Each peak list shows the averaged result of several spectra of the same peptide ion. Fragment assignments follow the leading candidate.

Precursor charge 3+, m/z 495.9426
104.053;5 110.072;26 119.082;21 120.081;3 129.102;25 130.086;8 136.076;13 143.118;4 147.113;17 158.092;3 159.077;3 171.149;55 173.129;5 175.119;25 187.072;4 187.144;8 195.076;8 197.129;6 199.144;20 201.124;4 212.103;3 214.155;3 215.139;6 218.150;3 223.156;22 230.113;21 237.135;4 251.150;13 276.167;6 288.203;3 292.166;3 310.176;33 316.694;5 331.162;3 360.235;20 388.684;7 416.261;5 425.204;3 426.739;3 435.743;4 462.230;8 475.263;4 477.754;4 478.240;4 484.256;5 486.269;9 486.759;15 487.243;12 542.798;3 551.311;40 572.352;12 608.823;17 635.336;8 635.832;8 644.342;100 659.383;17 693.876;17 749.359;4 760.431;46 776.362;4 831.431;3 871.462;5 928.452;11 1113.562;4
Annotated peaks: y1 +R (175.119); y3 +GK (360.235); y4 +D (475.263); y10^2 (551.311); y11^2 +D (608.823); y12^2 +A (644.342); y13^2 +V (693.876); b2 +VV (199.144); y1-17 (158.092); y10-17^2 (542.798); y12-18^2 (635.336); y12-17^2 (635.832); a2 (171.149); internal-AD-28 (159.077); internal-SL-28 (173.129); internal-AD (187.072); internal-SL (201.124)
Sequence: VVADGVNSLRDGKR, 0.99
Matched intensity: 43% | Bond coverage: 7 of 13 | Protein: Probable ATP-dependent transporter SufC (sufC, P77499) | Location: 183-196 | Species: Escherichia coli

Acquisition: Organism of origin: Escherichia coli. Fragmentation = HCD.